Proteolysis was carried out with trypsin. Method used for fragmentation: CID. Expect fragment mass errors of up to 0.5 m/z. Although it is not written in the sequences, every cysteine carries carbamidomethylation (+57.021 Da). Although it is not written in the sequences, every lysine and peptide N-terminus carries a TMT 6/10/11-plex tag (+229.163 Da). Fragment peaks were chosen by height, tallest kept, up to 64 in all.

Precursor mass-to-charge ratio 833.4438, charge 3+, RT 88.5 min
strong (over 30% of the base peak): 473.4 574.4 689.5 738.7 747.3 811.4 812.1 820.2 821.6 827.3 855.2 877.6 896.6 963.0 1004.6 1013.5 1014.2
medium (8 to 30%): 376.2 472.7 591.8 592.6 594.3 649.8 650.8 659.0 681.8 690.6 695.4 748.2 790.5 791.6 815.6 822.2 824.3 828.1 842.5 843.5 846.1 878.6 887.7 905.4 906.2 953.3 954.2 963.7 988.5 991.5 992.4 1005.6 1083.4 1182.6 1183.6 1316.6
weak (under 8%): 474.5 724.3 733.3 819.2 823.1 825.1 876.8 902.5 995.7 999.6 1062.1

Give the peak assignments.
y1 (376.2), y2 (473.4), y3 (574.4), y4 (689.5), y5 (790.5), y6 (877.6), y7 (1005.6), y10(2+) (659.0), y14(2+) (902.5), y15(2+) (953.3), y18(3+) (724.3), b4 (594.3), b5 (695.4), b6 (842.5), b9 (1182.6), b9(2+) (591.8), b12(2+) (747.3), b13(2+) (811.4), b14(2+) (855.2), b16(2+) (963.0), b17(2+) (1013.5), b18(2+) (1062.1), y7-NH3 (988.5), b12-H2O(2+) (738.7), b14-H2O(2+) (846.1), b15-H2O(2+) (896.6), b16-H2O(2+) (954.2), b17-H2O(2+) (1004.6), y2+i (474.5), y4+i (690.6), y5+i (791.6), b6+i (843.5), y6+i (878.6), b9+i (1183.6)

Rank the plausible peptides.
VGAHTFPNEPTLQSTDTPK - 99%